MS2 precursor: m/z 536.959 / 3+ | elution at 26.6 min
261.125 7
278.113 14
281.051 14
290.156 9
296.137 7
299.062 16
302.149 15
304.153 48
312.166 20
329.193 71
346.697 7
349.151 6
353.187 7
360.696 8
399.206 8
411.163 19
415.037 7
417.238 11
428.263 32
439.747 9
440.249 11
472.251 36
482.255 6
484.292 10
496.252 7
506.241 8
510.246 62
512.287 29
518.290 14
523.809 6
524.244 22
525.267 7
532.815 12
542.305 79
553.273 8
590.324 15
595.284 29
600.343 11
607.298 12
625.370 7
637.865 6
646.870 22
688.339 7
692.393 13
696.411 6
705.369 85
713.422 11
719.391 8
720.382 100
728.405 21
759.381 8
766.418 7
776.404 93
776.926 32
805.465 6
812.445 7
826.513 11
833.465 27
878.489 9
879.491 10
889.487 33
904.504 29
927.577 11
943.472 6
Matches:
#1 AHPGFPIIAYNVPGR (99%)
Formula: C76H113N21O18; Explained intensity: 64%; Bonds covered: 8 of 14; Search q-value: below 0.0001; Protein match: 4-hydroxy-tetrahydrodipicolinate synthase (dapA, A0AAE6G4J3); Residues the ladder does not order: A1-F5, P13-R15
Explained peaks: y3 = 329.193, y4 = 428.263, y5 = 542.305, y6 = 705.369, y6²⁺ = 353.187, y7 = 776.404, y8 = 889.487, b5 = 510.246, b6 = 607.298, b6²⁺ = 304.153, b7 = 720.382, b7²⁺ = 360.696, b8 = 833.465, b8²⁺ = 417.238, b9 = 904.504, y3-NH3 = 312.166, y6-NH3 = 688.339, y7-NH3 = 759.381, a7 = 692.393, int. YN = 278.113, int. PGF = 302.149, int. AYN = 349.151, int. PGFP = 399.206, int. PGFPI = 512.287, int. PGFPII = 625.370
Likely co-fragmented peptide: SHADLAPYIDHTLLKPEAR (4+), giving b3 = 296.137, b4 = 411.163, y4 = 472.251, b5 = 524.244, b6 = 595.284, y5 = 600.343, y7 = 826.513

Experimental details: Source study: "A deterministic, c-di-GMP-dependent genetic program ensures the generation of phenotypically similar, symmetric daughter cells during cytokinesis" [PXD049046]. The sample analysed here came from Myxococcus xanthus. Sample conditions: material: cells; treatment: biotin 100 µM and cephalexin 35 µg/ml; time: 4 h; medium: 1% CTT liquid medium; extract: streptavidin enrichment of biotinylated proteins, on-bead tryptic digest. Enzyme: trypsin. Run on Orbitrap Exploris 480, fragmented with HCD.